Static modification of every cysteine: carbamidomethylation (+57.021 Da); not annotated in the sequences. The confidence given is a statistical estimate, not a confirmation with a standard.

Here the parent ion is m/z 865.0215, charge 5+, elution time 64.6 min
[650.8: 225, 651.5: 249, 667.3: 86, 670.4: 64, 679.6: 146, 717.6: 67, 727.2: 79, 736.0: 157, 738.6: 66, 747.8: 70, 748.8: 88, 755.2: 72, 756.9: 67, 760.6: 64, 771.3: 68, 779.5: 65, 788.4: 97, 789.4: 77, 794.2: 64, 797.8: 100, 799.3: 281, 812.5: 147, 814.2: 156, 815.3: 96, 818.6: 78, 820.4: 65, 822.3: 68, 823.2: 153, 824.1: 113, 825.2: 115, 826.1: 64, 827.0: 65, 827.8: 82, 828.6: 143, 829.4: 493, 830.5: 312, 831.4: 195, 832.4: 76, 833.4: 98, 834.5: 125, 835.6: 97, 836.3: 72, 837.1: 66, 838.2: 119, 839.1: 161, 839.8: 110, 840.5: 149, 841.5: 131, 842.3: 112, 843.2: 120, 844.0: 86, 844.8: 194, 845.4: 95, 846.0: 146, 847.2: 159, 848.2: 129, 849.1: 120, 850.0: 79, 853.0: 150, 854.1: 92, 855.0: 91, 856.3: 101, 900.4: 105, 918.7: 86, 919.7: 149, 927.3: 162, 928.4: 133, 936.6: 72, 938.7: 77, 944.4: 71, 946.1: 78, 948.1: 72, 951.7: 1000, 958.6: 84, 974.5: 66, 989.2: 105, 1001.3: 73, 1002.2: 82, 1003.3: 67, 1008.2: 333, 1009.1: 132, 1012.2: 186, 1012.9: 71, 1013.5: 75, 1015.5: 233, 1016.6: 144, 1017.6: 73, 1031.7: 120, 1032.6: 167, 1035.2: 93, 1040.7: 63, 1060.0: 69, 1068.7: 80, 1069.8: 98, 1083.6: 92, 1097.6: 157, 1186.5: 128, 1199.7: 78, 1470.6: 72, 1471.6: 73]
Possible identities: {"(+42.01)-SHNSQAFLSTNAGLPPSYETIKEEYGVTELGEPSNSAVVR": 0.90}
PTMs: acetylation on the N-terminus | Chemical formula: C188H290N50O67 | Theoretical neutral mass: 4320.0822 Da | Error: -2.6 ppm | Matched intensity: 22% | Bond coverage: 9 of 39 | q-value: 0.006 | Observed mass: 4320.071 Da | Residues the ladder does not order: S1-A6, S9-A12, G13-L14, P15-I21, K22-L30, P33-R40
Fragment assignments:
y8 829.4
y28+++ 1008.2
y8 13C 830.5
y10 1015.5
b12++ 650.8
y19++ 1032.6
b8 927.3
b14++ 736.0
b7 814.2
y10 13C 1016.6
b7 13C 815.3
b6 667.3
y9 958.6
b14 13C 1471.6
b14 1470.6

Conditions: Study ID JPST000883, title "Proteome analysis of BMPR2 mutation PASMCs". In terms of species, the sample is from Mus musculus. The sample: material: pulmonary artery smooth muscle cells; genotype: BMPR2 mutant, PERK conditional knockout; treatment: hypoxia. Proteins were proteolysed with trypsin. Spectra were acquired on Orbitrap Fusion ETD. Fragments were measured at unit resolution, so match them within 0.5 m/z.